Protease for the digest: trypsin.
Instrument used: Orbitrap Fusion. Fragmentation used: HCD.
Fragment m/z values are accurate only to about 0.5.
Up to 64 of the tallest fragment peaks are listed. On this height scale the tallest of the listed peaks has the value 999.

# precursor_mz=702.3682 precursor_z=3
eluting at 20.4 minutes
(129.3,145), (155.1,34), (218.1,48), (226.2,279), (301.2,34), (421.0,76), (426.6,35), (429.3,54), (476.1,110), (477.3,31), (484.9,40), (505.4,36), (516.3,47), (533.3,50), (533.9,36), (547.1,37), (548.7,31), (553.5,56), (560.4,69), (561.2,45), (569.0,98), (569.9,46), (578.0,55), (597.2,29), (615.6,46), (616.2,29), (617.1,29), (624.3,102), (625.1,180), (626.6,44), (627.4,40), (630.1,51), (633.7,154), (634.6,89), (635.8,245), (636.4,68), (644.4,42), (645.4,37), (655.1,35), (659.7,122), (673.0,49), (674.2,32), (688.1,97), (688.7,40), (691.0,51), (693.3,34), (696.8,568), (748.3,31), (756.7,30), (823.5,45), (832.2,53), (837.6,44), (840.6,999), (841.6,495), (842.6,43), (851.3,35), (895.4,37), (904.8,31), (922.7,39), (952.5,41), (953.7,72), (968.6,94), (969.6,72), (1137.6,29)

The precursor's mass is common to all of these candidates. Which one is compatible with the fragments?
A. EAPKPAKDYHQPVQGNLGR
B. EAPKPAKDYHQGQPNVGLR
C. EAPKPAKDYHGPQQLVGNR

Answer: A
Compare the matched b and y ions: 17 for A, 15 for B and 12 for C.

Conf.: secure, 99%
Fragment annotation: 484.9 = y(9)²⁺ | 516.3 = y(5) | 553.5 = y(10)²⁺ | 624.3 = b(11)-H2O²⁺ | 633.7 = b(11)²⁺ | 635.8 = y(17)³⁺ | 644.4 = y(6) | 659.7 = y(18)³⁺ | 696.8 = p-H2O³⁺ | 756.7 = y(13)²⁺ | 823.5 = y(8)-NH3 | 837.6 = b(8) | 840.6 = y(15)²⁺ or y(8) | 968.6 = y(9) | 969.6 = y(9) M+1 | 1137.6 = b(10)